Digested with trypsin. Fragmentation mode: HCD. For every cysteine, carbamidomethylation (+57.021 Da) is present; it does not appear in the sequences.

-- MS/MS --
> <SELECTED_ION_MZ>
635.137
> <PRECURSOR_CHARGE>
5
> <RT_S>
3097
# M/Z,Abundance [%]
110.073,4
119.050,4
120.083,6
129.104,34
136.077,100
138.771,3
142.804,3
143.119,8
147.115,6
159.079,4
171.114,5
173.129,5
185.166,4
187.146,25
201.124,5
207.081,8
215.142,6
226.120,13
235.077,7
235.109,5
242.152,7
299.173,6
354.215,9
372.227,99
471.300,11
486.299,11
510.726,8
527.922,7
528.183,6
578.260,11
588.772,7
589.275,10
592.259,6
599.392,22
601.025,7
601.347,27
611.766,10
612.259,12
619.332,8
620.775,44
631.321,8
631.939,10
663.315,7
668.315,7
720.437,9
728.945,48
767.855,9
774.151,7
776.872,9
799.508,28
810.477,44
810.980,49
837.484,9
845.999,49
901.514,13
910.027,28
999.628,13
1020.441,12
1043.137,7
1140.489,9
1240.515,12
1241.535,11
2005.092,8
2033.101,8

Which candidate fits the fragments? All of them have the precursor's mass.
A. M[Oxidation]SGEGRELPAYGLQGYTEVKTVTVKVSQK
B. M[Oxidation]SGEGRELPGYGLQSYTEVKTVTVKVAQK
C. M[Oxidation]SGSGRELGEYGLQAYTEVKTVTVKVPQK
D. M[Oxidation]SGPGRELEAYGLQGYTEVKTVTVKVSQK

(C)
The matched b and y ions number 2 for A, 2 for B, 16 for C and 2 for D.

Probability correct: 99%
Peak annotations:
ion	m/z
imm. Y	136.077
y3	372.227
y14^2 13C	810.980
y15^2	845.999
y13^2	728.945
b12^2	620.775
y14^2	810.477
y1-H2O	129.104
y7	799.508
y16^2	910.027
y5	599.392
y9	999.628
internal PQ	226.120
y16-NH3^2	901.514
b10	1020.441
b12-NH3^2	612.259
y4	471.300
y13^3	486.299
b12-H2O^2	611.766
y13-NH3^2	720.437
y15-NH3^2	837.484
b15^2	776.872
b15-H2O^2	767.855
y3-H2O	354.215
b10^2	510.726
internal LG-CO	143.119
a2	207.081
b13-H2O^2	668.315
b2	235.077
internal LQ	242.152
internal GLQ	299.173
b6	592.259
y1	147.115
internal AY	235.109
internal TV-CO	173.129
internal LG	171.114
internal TV	201.124